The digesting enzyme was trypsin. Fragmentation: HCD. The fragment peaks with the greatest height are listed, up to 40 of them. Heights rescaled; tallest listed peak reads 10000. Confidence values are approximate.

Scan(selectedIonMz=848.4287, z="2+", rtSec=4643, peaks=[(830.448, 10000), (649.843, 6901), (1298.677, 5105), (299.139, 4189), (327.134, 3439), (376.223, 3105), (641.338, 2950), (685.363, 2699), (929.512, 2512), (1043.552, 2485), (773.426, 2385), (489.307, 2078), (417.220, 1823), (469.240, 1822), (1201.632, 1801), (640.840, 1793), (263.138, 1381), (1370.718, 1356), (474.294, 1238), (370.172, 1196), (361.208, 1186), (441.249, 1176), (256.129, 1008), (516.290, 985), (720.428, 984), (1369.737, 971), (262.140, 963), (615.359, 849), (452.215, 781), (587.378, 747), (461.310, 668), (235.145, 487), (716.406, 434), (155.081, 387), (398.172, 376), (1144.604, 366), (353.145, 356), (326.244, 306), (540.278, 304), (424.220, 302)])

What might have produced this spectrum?
1. YYAPGTNVGGTVVGGQR | 0.99

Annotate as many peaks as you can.
417.220 -> y4, 516.290 -> y5, 615.359 -> y6, 716.406 -> y7, 773.426 -> y8, 830.448 -> y9, 929.512 -> y10, 1043.552 -> y11, 1144.604 -> y12, 1201.632 -> y13, 1298.677 -> y14, 649.843 -> y14++, 1369.737 -> y15, 685.363 -> y15++, 327.134 -> b2, 398.172 -> b3, 640.840 -> y14-H2O++, 641.338 -> y14-NH3++, 299.139 -> a2, 370.172 -> a3, 155.081 -> int. PG, 256.129 -> int. PGT, 469.240 -> int. PGTNV

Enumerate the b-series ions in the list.
b2 and b3.

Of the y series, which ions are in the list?
y4, y5, y6, y7, y8, y9, y10, y11, y12, y13, y14 and y15.

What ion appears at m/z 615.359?
Ion: y6. m/z: 615.359. Corresponds to the last 6 residues (VVGGQR), charge 1+.